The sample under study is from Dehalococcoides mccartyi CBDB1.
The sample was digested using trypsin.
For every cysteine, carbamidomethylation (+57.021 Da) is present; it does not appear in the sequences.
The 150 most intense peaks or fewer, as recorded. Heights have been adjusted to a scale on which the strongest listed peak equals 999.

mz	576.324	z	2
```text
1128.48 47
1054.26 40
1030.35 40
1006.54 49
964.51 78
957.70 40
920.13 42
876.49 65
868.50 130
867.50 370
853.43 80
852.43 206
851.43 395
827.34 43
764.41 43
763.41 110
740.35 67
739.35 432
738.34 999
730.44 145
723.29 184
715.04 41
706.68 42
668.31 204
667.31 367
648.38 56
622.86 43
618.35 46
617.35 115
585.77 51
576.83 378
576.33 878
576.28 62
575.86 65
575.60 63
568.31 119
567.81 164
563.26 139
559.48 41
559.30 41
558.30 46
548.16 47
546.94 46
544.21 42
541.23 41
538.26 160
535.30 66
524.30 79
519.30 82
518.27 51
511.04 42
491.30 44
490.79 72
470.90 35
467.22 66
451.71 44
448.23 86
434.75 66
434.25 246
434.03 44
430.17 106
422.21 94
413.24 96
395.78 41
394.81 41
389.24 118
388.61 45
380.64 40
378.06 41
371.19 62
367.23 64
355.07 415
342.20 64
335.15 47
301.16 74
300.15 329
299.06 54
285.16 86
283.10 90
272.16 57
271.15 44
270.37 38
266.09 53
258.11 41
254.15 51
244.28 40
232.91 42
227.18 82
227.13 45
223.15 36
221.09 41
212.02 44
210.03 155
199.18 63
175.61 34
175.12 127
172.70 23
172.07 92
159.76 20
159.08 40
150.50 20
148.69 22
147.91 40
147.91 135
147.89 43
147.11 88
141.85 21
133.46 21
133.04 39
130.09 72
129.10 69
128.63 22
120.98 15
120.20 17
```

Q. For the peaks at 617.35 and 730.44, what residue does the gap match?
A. Gap 113.09: leucine or isoleucine (L/I), residue mass 113.08.

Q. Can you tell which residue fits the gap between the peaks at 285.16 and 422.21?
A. Spacing 137.05 -> histidine (H), residue mass 137.06.

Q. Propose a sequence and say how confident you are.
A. NGIHIIDLEK, 0.99

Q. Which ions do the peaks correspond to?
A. 129.10 y1-H2O, 130.09 y1-NH3, 147.11 y1, 172.07 b2, 285.16 b3, 342.20 IID internal, 389.24 y3, 422.21 b4, 434.25 y7²⁺, 434.75 y7²⁺ M+1, 490.79 y8²⁺, 491.30 y8²⁺ M+1, 518.27 b5-NH3, 519.30 y9²⁺, 535.30 b5, 567.81 precursor-NH3²⁺, 568.31 precursor-NH3²⁺ M+1, 576.33 precursor²⁺, 576.83 precursor²⁺ M+1, 617.35 y5, 618.35 y5 M+1, 648.38 b6, 730.44 y6, 763.41 b7, 764.41 b7 M+1, 867.50 y7, 868.50 y7 M+1, 876.49 b8
Likely also present: ADLLAEAYER, 2+, precursor 575.79. Ions: 175.12 y1, 300.15 b3, 413.24 b4, 467.22 y3, 538.26 y4, 667.31 y5, 738.34 y6, 851.43 y7, 964.51 y8